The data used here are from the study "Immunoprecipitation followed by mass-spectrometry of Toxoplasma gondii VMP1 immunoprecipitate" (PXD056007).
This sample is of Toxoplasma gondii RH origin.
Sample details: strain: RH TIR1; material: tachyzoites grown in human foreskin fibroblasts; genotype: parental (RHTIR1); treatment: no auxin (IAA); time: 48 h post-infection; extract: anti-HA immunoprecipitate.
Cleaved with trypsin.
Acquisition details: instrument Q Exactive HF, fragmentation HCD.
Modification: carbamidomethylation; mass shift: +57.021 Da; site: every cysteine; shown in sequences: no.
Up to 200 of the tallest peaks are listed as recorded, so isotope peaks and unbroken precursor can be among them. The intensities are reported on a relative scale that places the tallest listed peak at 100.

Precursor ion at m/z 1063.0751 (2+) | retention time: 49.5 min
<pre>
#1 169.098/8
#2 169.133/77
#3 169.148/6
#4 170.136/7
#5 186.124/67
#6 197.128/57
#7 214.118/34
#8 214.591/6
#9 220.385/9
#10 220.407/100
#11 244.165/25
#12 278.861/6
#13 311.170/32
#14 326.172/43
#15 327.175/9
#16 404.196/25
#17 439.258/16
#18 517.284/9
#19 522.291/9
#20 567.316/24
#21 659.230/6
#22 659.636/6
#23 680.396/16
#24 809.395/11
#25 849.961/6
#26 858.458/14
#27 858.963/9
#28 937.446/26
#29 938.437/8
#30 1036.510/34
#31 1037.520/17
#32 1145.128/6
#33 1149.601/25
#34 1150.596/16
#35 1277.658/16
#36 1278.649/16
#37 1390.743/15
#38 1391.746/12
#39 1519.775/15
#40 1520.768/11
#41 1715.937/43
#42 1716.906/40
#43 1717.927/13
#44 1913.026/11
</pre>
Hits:
1. NVPVPVELQIVQEYLCPK [confident, 99%]
Chemical formula: C97H157N23O28S; Intensity explained: 75%; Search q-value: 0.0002; Protein: Alveolin domain containing intermediate filament IMC4 (BN1205_024040, A0A0F7UX90); Organism: Toxoplasma gondii; Observed mass: 2124.136 Da; Order not shown by the fragments: N1-V2, P5-V6, E13-Y14, P17-K18
Ions assigned: 244.165 = y2 +PK, 404.196 = y3 +C, 517.284 = y4 +L, 809.395 = y6 +EY, 937.446 = y7 +Q, 1036.510 = y8 +V, 1149.601 = y9 +I, 1277.658 = y10 +Q, 1390.743 = y11 +L, 1519.775 = y12 +E, 1715.937 = y14 +PV, 858.458 = y14²⁺, 214.118 = b2 +NV, 311.170 = b3 +P, 849.961 = y14-NH3²⁺, 186.124 = a2, 169.133 = int VP-CO, 197.128 = int VP, 326.172 = int PVE, 439.258 = int PVEL, 522.291 = int PVPVE, 567.316 = int PVELQ, 680.396 = int PVELQI, 170.136 = int VP-CO 13C, 327.175 = int PVE 13C, 858.963 = y14²⁺ 13C, 1037.520 = y8 13C, 1150.596 = y9 13C, 1391.746 = y11 13C, 1520.768 = y12 13C